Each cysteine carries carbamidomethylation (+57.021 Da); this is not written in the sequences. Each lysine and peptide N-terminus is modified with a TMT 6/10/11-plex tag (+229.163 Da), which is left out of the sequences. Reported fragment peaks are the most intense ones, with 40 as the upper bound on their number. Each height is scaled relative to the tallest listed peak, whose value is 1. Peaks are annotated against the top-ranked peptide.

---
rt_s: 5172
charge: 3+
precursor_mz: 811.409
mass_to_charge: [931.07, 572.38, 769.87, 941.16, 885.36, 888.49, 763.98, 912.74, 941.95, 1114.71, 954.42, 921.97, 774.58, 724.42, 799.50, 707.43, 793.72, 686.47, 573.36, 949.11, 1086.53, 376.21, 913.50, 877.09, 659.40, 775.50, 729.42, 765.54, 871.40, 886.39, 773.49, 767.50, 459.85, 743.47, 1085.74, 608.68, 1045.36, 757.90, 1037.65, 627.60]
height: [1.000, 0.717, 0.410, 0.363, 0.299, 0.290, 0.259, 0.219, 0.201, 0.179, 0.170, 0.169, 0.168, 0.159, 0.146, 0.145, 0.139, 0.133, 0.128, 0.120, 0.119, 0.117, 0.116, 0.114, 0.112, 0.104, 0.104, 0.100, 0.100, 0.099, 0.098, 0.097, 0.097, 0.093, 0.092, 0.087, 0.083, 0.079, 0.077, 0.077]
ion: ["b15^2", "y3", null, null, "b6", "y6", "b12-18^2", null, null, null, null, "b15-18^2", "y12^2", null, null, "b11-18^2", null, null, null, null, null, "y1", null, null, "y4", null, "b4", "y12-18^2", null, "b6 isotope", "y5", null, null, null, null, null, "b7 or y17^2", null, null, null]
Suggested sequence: NQQEGVCP(ox)EGSIDNSPVK (favoured)

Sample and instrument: The sample was sourced from Mus musculus. Proteins were subjected to digestion with trypsin. How were the spectra acquired? On Orbitrap Fusion Lumos, using CID. MS2 resolution: low (0.5 m/z tolerance).